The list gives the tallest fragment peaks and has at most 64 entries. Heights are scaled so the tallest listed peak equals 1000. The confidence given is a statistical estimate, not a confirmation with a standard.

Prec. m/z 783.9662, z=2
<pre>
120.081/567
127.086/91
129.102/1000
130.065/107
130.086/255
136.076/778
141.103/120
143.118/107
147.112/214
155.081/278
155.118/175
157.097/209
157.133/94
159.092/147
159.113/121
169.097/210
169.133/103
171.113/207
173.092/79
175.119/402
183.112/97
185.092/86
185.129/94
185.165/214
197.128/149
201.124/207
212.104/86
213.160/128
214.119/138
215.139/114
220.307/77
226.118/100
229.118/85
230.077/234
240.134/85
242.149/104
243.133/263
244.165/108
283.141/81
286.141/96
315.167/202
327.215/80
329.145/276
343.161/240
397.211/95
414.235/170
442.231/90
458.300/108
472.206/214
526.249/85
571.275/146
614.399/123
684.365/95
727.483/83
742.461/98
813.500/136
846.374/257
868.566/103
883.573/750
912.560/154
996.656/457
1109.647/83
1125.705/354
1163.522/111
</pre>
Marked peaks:
ion	m/z
y_1 +K	147.112
y_4 +PTL	458.300
y_5 +R	614.399
y_6 +I	727.483
y_8 +VG	883.573
y_9 +I	996.656
y_10 +E	1125.705
b_2 +VG	157.097
b_3 +G	214.119
b_4 +D	329.145
b_5 +L	442.231
b_6 +E	571.275
b_7 +I	684.365
b_11	1109.647
y_1-NH3	130.086
a_2	129.102
a_5	414.235
GGD internal	230.077
GDL internal	286.141
GIR internal	327.215
GGDL internal	343.161
Plausible peptides: {"VGGDLEIVGIRPTLK": "high"}
Modifications: none; Backbone bonds with an ion: 10 of 14; Residues whose order the peaks leave open: V1-G2, V8-G9, P12-L14

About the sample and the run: Conditions of this sample: organism: polyphosphate accumulating organism enrichment (Ca. Accumulibacter, Dechloromonas); material: extracellular polymeric substances of enrichment biomass; treatment: 13C-acetate labelling; medium: mineral medium with acetate and yeast extract; setting: anaerobic-aerobic sequencing batch reactor, end of aerobic phase; extract: alkaline EPS extraction (0.1 M NaOH, 80 °C). Protease: trypsin. Instrument and fragmentation method: Q Exactive, HCD.